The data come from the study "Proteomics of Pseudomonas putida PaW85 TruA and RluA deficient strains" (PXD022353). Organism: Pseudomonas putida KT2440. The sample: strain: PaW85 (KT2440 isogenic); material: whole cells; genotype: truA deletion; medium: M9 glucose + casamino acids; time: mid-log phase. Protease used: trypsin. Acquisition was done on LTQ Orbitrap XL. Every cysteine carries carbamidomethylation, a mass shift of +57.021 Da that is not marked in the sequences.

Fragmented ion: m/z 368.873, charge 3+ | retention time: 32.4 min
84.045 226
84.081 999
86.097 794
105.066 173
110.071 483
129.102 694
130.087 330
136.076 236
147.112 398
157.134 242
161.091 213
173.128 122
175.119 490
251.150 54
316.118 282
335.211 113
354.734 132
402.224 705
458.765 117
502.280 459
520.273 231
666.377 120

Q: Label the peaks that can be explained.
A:
147.112 → y1 +K
666.377 → y5
402.224 → y6^2+ +H
458.765 → y7^2+ +L
502.280 → y8^2+ +S
129.102 → y1-H2O
130.087 → y1-NH3
520.273 → y4-H2O
161.091 → a2
251.150 → int. LH
84.045 → imm E-H2O
84.081 → imm K-NH3
86.097 → imm L/I
110.071 → imm H
136.076 → imm Y

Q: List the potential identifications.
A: {"TSLHKVYEK": "99%"}